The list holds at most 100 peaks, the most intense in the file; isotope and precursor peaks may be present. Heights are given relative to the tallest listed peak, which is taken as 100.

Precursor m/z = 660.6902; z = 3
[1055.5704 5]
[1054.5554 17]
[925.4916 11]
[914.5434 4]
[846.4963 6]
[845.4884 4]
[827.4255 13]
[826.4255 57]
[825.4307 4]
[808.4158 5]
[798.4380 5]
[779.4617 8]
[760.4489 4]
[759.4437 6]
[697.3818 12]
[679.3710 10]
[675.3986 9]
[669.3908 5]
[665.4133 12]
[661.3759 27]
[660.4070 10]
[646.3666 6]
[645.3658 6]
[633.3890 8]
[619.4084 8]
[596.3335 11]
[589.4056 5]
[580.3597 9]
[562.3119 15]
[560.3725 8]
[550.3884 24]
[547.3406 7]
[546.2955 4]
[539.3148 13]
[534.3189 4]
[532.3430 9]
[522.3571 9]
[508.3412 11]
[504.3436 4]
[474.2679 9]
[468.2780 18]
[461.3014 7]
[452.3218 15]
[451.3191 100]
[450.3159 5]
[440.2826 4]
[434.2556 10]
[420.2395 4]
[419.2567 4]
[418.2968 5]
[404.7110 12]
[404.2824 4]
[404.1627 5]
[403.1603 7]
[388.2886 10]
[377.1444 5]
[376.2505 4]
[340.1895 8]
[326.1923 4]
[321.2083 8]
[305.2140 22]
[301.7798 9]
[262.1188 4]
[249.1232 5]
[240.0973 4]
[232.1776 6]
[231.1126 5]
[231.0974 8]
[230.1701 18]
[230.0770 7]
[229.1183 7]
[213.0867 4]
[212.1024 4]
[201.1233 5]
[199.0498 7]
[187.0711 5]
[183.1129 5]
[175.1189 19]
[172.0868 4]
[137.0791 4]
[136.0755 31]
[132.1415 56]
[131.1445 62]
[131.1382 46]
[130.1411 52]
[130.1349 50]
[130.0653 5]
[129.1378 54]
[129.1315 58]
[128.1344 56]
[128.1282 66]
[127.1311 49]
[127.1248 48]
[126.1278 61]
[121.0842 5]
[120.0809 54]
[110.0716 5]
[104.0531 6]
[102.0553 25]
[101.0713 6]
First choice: (+304.21)-YAGTEVEFNDVK(+304.21), very high
Molecular formula: C77[13C]14H140N16[15N]4O28
Calculated monoisotopic mass: 1979.0497 Da
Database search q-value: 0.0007
Protein match: 20 kDa chaperonin, chloroplastic (CPN20, O65282)
Position in protein: 128-139
Observed mass: 1979.049 Da
Order taken from the database: E7-F8
Explained peaks: 102.06 E immonium; 120.08 F immonium; 121.08 F immonium 13C; 126.13 reporter; 127.12 reporter; 127.13 reporter; 128.13 reporter; 128.13 reporter; 129.13 reporter; 129.14 reporter; 130.13 reporter; 130.14 reporter; 131.14 reporter; 131.14 reporter; 132.14 reporter; 136.08 Y immonium; 137.08 Y immonium 13C; 201.12 internal EV-28; 213.09 internal TE-18; 229.12 internal EV; 230.08 internal ND; 231.10 internal TE; 262.12 internal FN; 305.21 whole tag; 377.14 internal FND; 440.28 a1; 451.32 y1; 452.32 y1 13C; 468.28 b1; 539.31 b2; 550.39 y2; 596.33 b3; 665.41 y3; 669.39 a4; 679.37 b4-18; 697.38 b4; 779.46 y4; 808.42 b5-18; 826.43 b5; 827.43 b5 13C; 925.49 b6

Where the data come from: Derived from Arabidopsis thaliana. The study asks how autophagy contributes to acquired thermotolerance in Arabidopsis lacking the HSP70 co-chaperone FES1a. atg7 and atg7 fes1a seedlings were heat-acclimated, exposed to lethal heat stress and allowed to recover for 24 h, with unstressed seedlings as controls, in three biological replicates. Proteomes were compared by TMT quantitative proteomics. Sample conditions: material: seedlings; medium: MS solid medium. Proteins were subjected to digestion with trypsin. Instrument: Q Exactive HF, HCD.